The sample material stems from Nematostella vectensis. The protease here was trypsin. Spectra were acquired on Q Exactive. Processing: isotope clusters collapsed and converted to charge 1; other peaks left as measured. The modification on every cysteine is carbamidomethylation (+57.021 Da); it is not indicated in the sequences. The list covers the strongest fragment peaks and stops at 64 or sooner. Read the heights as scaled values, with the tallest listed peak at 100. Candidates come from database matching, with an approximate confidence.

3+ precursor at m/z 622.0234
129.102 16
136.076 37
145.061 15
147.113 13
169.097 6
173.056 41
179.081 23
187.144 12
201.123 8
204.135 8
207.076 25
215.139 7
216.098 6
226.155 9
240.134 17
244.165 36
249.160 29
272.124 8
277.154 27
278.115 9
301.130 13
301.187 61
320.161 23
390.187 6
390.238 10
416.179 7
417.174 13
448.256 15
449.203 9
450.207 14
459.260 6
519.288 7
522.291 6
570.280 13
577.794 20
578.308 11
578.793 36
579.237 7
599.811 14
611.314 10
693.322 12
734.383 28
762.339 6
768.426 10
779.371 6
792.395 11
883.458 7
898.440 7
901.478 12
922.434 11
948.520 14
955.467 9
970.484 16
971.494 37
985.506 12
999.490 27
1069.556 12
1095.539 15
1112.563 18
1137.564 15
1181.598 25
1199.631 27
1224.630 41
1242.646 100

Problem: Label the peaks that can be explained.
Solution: 147.113: y1 +K, 204.135: y2 +G, 301.187: y3 +P, 448.256: y4 +F, 519.288: y5 +A, 734.383: y7 +SQ, 948.520: y9 +TL, 277.154: b2 +LY, 390.238: b3 +L, 129.102: y1-H2O, 249.160: a2, 136.076: Imm-Y

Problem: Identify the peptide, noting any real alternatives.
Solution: LYLVQSLVTLSQAFPGK
Confidence in the match: high, 99%

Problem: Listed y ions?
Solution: y1, y2, y3, y4, y5, y7 and y9.